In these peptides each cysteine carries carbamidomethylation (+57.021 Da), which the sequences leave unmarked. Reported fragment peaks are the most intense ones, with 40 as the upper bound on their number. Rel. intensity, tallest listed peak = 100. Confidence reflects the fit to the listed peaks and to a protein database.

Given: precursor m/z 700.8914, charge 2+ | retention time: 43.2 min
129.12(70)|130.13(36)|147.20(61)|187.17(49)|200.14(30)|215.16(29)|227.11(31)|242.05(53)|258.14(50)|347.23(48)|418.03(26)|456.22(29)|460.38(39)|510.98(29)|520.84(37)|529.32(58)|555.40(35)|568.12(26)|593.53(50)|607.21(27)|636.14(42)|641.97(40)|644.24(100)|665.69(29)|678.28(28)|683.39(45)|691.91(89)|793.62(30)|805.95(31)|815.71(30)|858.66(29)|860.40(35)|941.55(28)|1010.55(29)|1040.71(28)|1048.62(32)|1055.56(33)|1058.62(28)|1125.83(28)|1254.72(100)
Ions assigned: y1 +K at 147.20; y3 +AE at 347.23; y4 +I at 460.38; y7 +LRE at 858.66; y9++ +AQ at 529.32; b2 +IT at 215.16; b8 at 941.55; b10 +IA at 1125.83; b11 +E at 1254.72; y1-H2O at 129.12; y9-NH3 at 1040.71; a2 at 187.17; p-H2O++ at 691.91
Candidates, best first:
1. ITEAQLREIAEK, probability 0.99
PTMs: none; Elemental formula: C60H105N17O21; Explained intensity: 40%; Backbone bonds with an ion: 7 of 11; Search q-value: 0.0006; Protein match: Large ribosomal subunit protein uL11 (rplK, A9W8M0); Protein positions: 108-119; Organism: Methylorubrum extorquens; Stretches of unproven order: I1-T2, A4-Q5, L6-E8

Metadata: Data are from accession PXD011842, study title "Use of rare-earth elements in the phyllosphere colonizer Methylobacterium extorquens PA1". Origin (species): Methylorubrum extorquens PA1. Experimental condition: strain: PA1; material: bacterial cells. Proteolysis was carried out with trypsin. Data were collected with HCD fragmentation on Orbitrap Fusion. Fragment masses are of low resolution, good to about 0.5 m/z.